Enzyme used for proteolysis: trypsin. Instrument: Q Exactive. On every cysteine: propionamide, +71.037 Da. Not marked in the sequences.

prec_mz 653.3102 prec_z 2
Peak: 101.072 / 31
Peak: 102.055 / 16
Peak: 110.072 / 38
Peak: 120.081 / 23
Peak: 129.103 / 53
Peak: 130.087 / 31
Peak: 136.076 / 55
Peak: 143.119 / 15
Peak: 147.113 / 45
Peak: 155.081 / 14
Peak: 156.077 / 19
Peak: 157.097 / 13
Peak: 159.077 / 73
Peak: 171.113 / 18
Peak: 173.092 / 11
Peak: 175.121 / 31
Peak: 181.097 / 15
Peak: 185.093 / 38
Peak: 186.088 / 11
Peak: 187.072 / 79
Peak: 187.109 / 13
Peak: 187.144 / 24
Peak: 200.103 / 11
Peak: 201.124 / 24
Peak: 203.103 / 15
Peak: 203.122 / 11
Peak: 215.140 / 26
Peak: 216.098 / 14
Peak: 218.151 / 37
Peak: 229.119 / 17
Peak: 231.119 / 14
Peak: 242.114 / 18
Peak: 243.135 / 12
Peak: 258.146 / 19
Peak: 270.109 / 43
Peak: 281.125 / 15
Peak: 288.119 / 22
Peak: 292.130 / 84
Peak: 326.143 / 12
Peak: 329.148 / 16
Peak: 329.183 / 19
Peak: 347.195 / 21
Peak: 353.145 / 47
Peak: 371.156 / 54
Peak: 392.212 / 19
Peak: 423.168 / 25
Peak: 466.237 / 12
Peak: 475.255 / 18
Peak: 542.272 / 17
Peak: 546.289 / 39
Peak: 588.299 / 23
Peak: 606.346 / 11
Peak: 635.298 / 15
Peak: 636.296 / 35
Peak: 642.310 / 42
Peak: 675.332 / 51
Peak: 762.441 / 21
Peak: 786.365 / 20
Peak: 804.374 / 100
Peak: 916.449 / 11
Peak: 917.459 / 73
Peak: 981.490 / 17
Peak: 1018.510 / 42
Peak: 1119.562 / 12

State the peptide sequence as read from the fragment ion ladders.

Precursor neutral mass is 1304.606 Da (m/z 653.3102, charge state 2+).

y ladder (C-terminus first), start = water + proton (19.018):
y1 147.113: +128.095 = K
y2 218.151: +71.038 = A
y3 347.195: +129.044 = E
y4 475.255: +128.060 = Q
y5 546.289: +71.034 = A
y6 675.332: +129.043 = E
y7 804.374: +129.042 = E
y8 917.459: +113.085 = L/I
y9 1018.510: +101.051 = T
y10 1119.562: +101.052 = T
The whole peptide (MH+) lies 186.05 above the last y ion, matching a gap that may be A + D, or E + G (this step gives no order)

Here is the b series, read from the N-terminus and starting from a proton (1.007):
b? 187.072: +186.065 = a gap that may be W, or A + D, or E + G (this step gives no order)
b? 288.119: +101.047 = T

That gives {186.065}TTLEEAQEAK; these steps do not settle the rest. I and L are not distinguished.

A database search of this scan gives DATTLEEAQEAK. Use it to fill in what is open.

186.065: DA, 186.064 by calculation
Peptide mass: 1304.610 Da (calculated).

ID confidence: 90%
Interpreted peaks: 101.07 -> imm(Q), 102.06 -> imm(E), 129.10 -> y1-H2O, 130.09 -> y1-NH3, 147.11 -> y1, 155.08 -> internal AT-H2O, 159.08 -> a2, 173.09 -> internal AT, 185.09 -> internal TT-H2O, 187.07 -> b2, 187.14 -> internal TL-CO, 200.10 -> internal AQ, 201.12 -> y2-NH3, 203.10 -> internal TT, 215.14 -> internal TL, 218.15 -> y2, 243.14 -> internal LE, 270.11 -> b3-H2O, 288.12 -> b3, 329.15 -> internal EAQ, 329.18 -> y3-H2O, 347.20 -> y3, 371.16 -> b4-H2O, 475.26 -> y4, 546.29 -> y5, 675.33 -> y6, 786.37 -> y7-H2O, 804.37 -> y7, 917.46 -> y8, 1018.51 -> y9, 1119.56 -> y10